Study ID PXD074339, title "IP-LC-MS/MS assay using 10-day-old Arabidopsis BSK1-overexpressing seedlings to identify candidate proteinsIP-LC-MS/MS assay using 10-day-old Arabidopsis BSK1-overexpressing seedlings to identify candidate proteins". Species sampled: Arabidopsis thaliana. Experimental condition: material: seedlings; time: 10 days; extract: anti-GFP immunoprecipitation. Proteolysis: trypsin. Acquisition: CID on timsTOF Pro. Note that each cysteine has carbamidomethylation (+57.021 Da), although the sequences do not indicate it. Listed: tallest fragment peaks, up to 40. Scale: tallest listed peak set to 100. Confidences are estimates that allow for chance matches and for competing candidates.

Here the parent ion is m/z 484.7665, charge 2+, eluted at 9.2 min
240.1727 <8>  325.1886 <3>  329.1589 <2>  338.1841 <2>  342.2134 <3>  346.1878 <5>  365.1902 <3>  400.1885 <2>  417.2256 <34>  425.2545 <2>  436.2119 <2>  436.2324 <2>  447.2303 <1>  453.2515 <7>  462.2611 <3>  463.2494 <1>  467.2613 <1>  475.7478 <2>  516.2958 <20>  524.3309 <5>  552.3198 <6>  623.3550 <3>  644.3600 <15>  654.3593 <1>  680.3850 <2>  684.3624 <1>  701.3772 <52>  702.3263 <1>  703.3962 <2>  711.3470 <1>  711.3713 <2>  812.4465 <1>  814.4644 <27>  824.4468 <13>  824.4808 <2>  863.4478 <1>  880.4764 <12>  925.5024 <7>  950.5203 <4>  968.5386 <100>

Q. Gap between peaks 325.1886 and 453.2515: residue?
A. The interval measures 128.0629 and matches glutamine (Q), residue mass 128.0586.

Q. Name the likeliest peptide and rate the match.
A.
  PLNQVQNR (98%)

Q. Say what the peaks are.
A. 417.2256 -> y3 +QNR; 516.2958 -> y4 +V; 644.3600 -> y5 +Q; 325.1886 -> b3 +PLN; 453.2515 -> b4 +Q; 552.3198 -> b5 +V; 680.3850 -> b6 +Q; 400.1885 -> y3-NH3; 436.2324 -> b4-NH3; 425.2545 -> a4; 968.5386 -> precursor

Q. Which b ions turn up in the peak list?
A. b3, b4, b5 and b6.

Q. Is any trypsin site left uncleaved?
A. None present.